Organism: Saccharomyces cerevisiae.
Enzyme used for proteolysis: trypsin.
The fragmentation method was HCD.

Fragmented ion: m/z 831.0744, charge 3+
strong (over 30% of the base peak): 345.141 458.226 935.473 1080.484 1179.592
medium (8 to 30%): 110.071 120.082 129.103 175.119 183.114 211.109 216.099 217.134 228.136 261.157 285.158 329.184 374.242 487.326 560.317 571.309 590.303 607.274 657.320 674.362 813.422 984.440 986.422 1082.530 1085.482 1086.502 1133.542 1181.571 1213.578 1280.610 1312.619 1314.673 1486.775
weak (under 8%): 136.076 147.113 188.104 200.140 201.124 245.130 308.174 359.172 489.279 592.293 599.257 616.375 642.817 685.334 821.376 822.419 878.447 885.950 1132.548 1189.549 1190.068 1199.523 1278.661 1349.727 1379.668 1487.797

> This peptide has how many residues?
23 residues.

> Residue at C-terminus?
Arginine, i.e. R.

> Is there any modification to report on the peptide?
None to report.

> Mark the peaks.
Imm-H = 110.071, Imm-F = 120.082, Imm-Y = 136.076, y1+ = 175.119, internal NT-CO = 188.104, a2+ = 200.140, b2-NH3+ = 211.109, internal NT = 216.099, internal PF-CO = 217.134, b2+ = 228.136, internal PF = 245.130, internal HAV = 308.174, b3+ = 329.184, internal PFGG = 359.172, y5+ = 489.279, y6+ = 560.317, y12++ = 590.303, b10++ = 607.274, y7+ = 674.362, y9+ = 878.447, y17++ = 885.950, y10+ = 935.473, y11+ = 1082.530, y21++ = 1132.548, y12+ = 1179.592, y22++ = 1189.549, y13+ = 1278.661, b11+ = 1312.619, y15+ = 1486.775

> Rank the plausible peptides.
INTYNDFHHAVPFGGFNASGLGR 99%

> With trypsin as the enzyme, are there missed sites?
Missed sites: 0.